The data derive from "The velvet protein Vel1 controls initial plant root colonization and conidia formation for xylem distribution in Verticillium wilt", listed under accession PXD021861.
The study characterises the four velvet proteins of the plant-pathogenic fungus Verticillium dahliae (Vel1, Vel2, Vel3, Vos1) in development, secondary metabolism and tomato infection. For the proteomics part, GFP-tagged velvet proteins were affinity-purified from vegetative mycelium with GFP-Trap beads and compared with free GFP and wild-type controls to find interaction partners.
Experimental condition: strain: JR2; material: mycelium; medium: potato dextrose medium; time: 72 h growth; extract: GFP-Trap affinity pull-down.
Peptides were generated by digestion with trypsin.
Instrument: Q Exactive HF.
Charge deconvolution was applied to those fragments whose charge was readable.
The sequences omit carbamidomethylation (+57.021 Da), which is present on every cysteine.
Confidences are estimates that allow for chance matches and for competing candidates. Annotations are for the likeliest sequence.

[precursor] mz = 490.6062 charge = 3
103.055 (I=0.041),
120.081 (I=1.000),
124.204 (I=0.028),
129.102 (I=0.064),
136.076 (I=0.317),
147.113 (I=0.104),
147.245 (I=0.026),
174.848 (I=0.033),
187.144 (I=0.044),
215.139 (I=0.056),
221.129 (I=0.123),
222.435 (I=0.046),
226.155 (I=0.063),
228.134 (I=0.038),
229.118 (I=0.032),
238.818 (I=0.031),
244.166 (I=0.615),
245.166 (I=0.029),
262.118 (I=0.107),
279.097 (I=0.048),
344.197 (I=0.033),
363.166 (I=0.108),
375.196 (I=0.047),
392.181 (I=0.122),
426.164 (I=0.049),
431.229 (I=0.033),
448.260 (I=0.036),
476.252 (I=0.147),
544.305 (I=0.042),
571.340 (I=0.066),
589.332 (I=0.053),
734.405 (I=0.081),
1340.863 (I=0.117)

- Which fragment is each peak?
  147.11 -> y1 | 244.17 -> y2 | 571.34 -> y5 | 734.41 -> y6 | 215.14 -> b2 | 476.25 -> b4 | 589.33 -> b5 | 129.10 -> y1-H2O | 226.16 -> y2-H2O | 344.20 -> b3-H2O | 187.14 -> a2 | 228.13 -> internal-NL | 229.12 -> internal-DI | 262.12 -> internal-FN | 279.10 -> internal-YD | 363.17 -> internal-TFN | 392.18 -> internal-YDI | 426.16 -> internal-FYD | 120.08 -> Imm-F | 136.08 -> Imm-Y

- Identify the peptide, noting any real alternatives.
    ITFNLFYDIVPK (prob. 99%)